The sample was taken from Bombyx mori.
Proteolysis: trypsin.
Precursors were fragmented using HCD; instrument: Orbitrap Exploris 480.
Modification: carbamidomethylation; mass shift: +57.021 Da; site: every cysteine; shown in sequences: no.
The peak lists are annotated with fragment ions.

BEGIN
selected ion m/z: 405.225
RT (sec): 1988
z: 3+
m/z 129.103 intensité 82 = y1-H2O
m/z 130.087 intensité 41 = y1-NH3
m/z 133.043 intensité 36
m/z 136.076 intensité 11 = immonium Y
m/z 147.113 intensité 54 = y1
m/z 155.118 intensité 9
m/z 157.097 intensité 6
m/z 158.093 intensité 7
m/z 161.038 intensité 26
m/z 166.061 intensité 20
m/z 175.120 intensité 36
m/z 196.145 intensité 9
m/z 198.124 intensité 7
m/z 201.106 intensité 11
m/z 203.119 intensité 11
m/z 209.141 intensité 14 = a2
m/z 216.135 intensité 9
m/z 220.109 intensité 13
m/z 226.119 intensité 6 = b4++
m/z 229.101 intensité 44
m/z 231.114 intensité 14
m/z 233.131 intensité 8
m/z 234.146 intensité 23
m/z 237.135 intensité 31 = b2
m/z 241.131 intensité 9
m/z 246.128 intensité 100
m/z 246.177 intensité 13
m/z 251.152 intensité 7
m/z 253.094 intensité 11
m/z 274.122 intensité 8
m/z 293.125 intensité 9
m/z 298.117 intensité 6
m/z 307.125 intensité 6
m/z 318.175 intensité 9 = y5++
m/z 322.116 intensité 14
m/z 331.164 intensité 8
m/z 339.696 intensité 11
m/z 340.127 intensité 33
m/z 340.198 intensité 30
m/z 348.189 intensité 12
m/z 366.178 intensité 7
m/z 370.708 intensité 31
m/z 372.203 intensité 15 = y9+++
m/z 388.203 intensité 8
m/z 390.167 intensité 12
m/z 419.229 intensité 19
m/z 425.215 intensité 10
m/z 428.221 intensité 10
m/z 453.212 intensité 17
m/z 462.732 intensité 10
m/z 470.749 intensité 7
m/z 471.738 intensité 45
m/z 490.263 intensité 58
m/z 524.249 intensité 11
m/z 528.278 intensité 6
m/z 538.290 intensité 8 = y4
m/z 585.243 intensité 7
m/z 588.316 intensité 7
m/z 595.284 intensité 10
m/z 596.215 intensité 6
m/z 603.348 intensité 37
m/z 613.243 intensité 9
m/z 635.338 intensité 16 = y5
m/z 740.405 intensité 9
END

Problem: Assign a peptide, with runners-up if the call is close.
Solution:
- VHVDKPYEVK [0.99]
Another precursor seems to contribute: CISDHLAANSK [z=3] - y2 234.146, b2 274.122, y3 348.189, y4 419.229, y5 490.263, y6 603.348, b5 613.243, y7 740.405